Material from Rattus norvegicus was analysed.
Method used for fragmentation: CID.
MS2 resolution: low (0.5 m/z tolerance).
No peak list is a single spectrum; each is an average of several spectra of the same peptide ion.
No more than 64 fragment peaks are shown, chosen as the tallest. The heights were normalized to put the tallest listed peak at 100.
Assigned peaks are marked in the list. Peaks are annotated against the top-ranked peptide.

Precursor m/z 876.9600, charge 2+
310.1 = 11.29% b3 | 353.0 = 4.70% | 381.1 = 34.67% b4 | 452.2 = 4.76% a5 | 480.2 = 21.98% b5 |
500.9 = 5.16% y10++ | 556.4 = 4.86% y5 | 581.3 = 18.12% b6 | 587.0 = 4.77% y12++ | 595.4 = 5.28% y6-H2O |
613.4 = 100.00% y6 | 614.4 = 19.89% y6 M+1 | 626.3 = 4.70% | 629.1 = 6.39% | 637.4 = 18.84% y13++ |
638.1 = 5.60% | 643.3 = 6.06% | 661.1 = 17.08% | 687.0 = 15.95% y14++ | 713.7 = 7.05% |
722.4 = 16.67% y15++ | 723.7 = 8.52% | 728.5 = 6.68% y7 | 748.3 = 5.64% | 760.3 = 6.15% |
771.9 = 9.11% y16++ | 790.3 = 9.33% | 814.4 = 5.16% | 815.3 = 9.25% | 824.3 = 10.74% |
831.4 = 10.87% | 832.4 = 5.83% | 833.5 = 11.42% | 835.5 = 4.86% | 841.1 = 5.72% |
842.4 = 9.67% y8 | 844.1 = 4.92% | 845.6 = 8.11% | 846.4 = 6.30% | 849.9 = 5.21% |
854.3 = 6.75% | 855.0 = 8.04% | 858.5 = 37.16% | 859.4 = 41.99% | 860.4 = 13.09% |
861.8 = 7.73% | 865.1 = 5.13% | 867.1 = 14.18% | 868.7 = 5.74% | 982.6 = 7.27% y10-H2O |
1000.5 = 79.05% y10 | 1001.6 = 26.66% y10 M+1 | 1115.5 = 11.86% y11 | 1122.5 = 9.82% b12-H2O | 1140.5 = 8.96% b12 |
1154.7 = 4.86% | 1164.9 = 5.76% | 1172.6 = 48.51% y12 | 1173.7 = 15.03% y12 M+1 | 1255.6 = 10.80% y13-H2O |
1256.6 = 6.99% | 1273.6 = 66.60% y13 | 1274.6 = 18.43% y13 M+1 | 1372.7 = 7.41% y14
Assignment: Q(-17.03)VVAVTGDGTNDGPALKK
How sure: confident, 99%
Formula: C75H125N21O27
Bonds covered: 11 of 17
Residues the ladder does not order: Q1-V2, G9-T10, P14-K18